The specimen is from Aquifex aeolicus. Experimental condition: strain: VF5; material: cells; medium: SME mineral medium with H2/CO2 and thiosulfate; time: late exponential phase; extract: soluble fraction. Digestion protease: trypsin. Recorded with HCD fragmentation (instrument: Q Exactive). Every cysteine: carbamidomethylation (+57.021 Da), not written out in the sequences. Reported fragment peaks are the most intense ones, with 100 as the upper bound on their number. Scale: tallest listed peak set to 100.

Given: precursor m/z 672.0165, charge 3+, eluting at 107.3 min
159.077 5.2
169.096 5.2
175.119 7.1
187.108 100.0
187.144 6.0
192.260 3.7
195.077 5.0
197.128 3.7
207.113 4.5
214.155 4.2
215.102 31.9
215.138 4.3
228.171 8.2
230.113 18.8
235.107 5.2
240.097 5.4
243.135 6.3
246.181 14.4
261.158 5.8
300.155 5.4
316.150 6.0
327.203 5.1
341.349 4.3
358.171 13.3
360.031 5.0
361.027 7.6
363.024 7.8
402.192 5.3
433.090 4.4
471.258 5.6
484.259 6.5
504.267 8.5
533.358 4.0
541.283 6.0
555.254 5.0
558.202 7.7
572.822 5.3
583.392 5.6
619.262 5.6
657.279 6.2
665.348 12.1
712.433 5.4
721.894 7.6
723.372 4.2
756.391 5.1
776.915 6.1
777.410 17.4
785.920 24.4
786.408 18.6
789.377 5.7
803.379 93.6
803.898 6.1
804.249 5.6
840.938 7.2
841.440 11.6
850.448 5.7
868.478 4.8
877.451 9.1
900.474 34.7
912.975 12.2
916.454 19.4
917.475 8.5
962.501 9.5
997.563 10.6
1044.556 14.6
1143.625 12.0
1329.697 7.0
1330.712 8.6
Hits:
- DVTQQIADVKIPSDEEVK, firm
Monoisotopic mass: 2013.0266 Da
Matched intensity: 67%
Bonds covered: 12 of 17
Explained peaks: 246.18: y2, 504.27: y4, 803.38: y7, 402.19: y7++, 916.45: y8, 1044.56: y9, 1143.63: y10, 1329.70: y12, 665.35: y12++, 721.89: y13++, 785.92: y14++, 900.47: y16++, 215.10: b2, 316.15: b3, 756.39: b7, 228.17: y2-H2O, 776.92: y14-H2O++, 777.41: y14-NH3++, 840.94: y15-H2O++, 841.44: y15-NH3++, 541.28: b10-NH3++, 187.11: a2, 230.11: int TQ, 300.16: int IAD, 358.17: int TQQ, 471.26: int TQQI, 558.20: int PSDEE, 1330.71: y12 13C